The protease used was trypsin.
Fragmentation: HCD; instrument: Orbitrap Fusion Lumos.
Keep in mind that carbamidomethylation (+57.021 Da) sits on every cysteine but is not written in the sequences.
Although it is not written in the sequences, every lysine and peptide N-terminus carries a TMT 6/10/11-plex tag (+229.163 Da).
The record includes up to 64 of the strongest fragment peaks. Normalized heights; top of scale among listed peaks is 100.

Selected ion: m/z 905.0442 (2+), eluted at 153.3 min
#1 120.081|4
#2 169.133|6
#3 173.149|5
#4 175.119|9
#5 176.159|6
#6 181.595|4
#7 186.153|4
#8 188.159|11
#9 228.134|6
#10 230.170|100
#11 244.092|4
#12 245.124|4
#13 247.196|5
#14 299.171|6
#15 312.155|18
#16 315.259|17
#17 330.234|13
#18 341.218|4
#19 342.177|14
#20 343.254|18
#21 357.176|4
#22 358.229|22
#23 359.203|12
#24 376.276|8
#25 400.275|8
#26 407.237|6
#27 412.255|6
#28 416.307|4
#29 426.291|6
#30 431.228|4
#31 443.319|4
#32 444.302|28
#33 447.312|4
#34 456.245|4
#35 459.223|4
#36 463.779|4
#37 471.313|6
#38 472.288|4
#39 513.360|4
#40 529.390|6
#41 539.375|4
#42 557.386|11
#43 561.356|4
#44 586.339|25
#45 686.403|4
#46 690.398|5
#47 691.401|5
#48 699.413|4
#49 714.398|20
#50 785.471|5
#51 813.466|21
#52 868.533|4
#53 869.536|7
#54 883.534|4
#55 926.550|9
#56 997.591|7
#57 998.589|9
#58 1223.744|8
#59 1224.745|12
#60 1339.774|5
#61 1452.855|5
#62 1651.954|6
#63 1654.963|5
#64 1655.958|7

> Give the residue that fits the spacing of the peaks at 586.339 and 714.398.
The residue matching the gap of 128.059 is glutamine (Q), residue mass 128.059.

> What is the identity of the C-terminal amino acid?
Arginine, written R.

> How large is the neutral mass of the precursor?
Neutral mass: 1808.074 Da; formula: (m/z − 1.00728) × 2.

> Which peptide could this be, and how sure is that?
QLDQVIAINLLPSR
Probability correct: 99%

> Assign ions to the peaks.
175.12 y1 | 230.17 whole tag | 245.12 y2-NH3 | 299.17 internal-AIN | 330.23 a1 | 341.22 internal-QVI | 342.18 y3-NH3 | 357.18 internal-LDQ | 358.23 b1 | 359.20 y3 | 412.26 internal-QVIA | 443.32 a2 | 456.25 internal-LDQV | 471.31 b2 | 472.29 y4 | 586.34 b3 | 686.40 a4 | 699.41 y6 | 714.40 b4 | 785.47 a5 | 813.47 b5 | 883.53 y8 | 926.55 b6 | 997.59 b7 | 998.59 b7 M+1 | 1223.74 y11 | 1224.75 y11 M+1
Likely co-fragmented peptide: ITLPVDFVTADKFDENAK, charge 3, m/z 904.18; its peaks: 376.28 y1 | 444.30 b2 | 447.31 y2 | 557.39 b3 | 561.36 y3 | 690.40 y4 | 868.53 b6